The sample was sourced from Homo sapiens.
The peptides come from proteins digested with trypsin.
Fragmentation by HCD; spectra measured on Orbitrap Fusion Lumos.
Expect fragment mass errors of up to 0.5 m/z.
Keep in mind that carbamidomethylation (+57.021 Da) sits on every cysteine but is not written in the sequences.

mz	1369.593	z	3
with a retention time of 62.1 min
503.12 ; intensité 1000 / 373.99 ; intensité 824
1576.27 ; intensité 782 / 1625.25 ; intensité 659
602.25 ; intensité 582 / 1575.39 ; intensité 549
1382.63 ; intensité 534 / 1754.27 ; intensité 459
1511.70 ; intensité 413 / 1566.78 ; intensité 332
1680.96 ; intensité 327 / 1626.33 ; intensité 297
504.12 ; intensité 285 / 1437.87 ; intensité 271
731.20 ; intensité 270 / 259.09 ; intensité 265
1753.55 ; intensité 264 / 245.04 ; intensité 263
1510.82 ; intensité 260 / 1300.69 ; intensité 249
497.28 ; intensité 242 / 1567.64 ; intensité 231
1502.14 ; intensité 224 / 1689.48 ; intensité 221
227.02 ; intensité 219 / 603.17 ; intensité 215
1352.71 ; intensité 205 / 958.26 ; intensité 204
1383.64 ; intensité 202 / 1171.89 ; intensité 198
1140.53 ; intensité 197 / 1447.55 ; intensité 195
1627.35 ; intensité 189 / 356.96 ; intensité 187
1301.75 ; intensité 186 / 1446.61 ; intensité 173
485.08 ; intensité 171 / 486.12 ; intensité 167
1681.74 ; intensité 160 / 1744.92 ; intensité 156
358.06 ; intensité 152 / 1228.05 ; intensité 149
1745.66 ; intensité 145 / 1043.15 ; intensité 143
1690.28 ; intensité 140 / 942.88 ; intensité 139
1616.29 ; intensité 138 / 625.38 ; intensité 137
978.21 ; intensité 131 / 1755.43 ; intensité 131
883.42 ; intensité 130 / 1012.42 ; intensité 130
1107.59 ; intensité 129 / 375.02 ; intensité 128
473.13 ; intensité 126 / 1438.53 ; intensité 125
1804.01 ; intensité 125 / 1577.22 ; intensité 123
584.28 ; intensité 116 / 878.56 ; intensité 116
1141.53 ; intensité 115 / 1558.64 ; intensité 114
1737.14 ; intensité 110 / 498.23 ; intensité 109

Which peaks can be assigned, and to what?
y4 = 497.28; y5 = 625.38; y7 = 883.42; y9 = 1140.53; y14(2+) = 878.56; y16(2+) = 978.21; y19(2+) = 1171.89; y21(2+) = 1300.69; y23(2+) = 1446.61; y24(2+) = 1510.82; y25(2+) = 1575.39; y28(2+) = 1753.55; b2 = 245.04; b3 = 373.99; b4 = 503.12; b5 = 602.25; b6 = 731.20; b8 = 958.26; b4-H2O = 485.08; b2-H2O or y2-NH3 = 227.02; y8 or b16(2+) = 1012.42; y24-NH3(2+) or y24-H2O(2+) = 1502.14; b3 13C = 375.02; y4 13C = 498.23; b4 13C = 504.12; b5 13C = 603.17; y9 13C = 1141.53

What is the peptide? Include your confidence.
[+42.0106]-SDEEVEQVEEQYEEEEEAQEEEEVQEEEKPRPK
Probability correct: 99%
Runners-up: -

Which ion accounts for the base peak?
m/z 503.12 is assigned as b4, that is, the first 4 residues (SDEE), charge 1+.